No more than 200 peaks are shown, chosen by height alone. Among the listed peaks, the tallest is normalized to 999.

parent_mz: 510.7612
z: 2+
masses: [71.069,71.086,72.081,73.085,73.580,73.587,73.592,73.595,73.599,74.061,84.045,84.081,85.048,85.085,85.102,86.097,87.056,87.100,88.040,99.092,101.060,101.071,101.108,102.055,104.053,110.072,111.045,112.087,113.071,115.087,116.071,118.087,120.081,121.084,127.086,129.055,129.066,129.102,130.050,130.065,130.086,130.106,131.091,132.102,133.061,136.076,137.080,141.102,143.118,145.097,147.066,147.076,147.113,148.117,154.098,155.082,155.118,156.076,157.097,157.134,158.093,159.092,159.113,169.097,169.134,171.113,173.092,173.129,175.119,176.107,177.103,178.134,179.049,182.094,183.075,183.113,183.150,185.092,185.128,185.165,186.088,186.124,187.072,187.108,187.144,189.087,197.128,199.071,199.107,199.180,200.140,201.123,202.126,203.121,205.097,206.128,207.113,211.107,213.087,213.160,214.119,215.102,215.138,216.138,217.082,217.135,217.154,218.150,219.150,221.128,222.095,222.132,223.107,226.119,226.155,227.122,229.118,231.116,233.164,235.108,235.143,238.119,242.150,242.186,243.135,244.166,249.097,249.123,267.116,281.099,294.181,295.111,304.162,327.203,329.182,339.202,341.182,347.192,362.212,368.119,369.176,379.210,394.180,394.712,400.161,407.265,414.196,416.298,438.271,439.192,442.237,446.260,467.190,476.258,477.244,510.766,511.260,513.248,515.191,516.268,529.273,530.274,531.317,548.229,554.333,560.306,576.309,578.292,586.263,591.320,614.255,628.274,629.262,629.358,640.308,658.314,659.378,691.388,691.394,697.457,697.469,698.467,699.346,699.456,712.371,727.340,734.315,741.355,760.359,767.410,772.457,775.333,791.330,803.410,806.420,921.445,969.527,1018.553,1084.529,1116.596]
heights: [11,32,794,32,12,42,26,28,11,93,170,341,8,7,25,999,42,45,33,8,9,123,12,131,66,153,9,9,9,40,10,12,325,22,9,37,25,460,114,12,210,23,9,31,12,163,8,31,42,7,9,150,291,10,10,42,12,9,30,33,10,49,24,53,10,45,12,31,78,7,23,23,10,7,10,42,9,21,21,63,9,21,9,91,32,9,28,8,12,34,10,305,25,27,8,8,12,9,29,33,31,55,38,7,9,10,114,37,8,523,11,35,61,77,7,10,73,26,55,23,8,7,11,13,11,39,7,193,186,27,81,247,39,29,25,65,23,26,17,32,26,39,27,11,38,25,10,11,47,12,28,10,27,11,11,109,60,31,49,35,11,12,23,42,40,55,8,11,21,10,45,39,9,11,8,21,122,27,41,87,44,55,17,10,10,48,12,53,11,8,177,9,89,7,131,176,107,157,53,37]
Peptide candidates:
  VDDHFLFK (prob. 95%)
Mods: none; Formula: C49H69N11O13; Calculated monoisotopic mass: 1019.5076 Da; Explained intensity: 41%; Bond coverage: 7 of 7; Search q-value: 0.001; Residues whose order the peaks leave open: none
Interpreted peaks: immonium V (72.081); immonium V M+1 (73.085); immonium K-NH3 (84.081); immonium K-NH3 M+1 (85.085); immonium L/I (86.097); immonium L/I M+1 (87.100); immonium D (88.040); immonium K (101.108); immonium H (110.072); immonium F (120.081); immonium F M+1 (121.084); y(1)-H2O (129.102); y(1)-NH3 (130.086); y(1)-NH3 M+1 (131.091); y(1) (147.113); y(1) M+1 (148.117); a(2) (187.108); b(2) (215.102); y(2) (294.181); int. DDH (368.119); y(6)-H2O++ (394.712); int. DHF (400.161); y(3) (407.265); a(4) (439.192); b(4) (467.190); int. DHFL (513.248); int. DDHF (515.191); y(4) (554.333); a(5) (586.263); b(5) (614.255); y(5) (691.394); a(6) (699.346); b(6) (727.340); y(6) (806.420); y(7) (921.445)

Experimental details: Sampled organism(s): Nematostella vectensis. Peptides were generated by digestion with trypsin. Spectra from Q Exactive. Note that fragments of known charge are reported as if singly charged.